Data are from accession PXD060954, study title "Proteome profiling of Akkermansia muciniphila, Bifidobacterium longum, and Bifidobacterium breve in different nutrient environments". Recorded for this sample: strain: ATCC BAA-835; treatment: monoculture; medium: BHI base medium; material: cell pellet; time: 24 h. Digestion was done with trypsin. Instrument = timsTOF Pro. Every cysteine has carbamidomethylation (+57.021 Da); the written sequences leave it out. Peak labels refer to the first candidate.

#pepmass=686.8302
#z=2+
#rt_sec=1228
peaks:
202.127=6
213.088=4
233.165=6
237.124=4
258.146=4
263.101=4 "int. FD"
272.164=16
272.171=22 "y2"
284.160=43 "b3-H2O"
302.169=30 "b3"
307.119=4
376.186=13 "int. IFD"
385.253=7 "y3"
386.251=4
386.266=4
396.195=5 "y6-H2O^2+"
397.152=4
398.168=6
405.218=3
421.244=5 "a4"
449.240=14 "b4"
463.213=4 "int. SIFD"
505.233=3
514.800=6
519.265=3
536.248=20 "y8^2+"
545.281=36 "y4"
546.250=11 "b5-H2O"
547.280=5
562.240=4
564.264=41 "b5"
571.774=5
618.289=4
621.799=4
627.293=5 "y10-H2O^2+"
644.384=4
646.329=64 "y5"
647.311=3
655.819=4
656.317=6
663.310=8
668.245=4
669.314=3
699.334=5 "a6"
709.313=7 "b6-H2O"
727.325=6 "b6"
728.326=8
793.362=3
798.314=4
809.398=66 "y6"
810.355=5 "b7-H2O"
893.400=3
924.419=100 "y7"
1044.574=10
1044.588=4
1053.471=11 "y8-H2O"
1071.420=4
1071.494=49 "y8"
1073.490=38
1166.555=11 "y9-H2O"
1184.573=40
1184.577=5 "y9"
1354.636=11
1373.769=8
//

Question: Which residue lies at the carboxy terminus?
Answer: R, that is, arginine.

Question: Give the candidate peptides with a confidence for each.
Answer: TSIFDYTCLPR - firm

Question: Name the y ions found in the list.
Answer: y2, y3, y4, y5, y6, y7, y8 and y9.

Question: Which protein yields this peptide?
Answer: Alpha amylase catalytic region (Amuc_1637, B2UM13), residues 405 to 415.

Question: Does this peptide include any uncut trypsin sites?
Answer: Zero missed sites.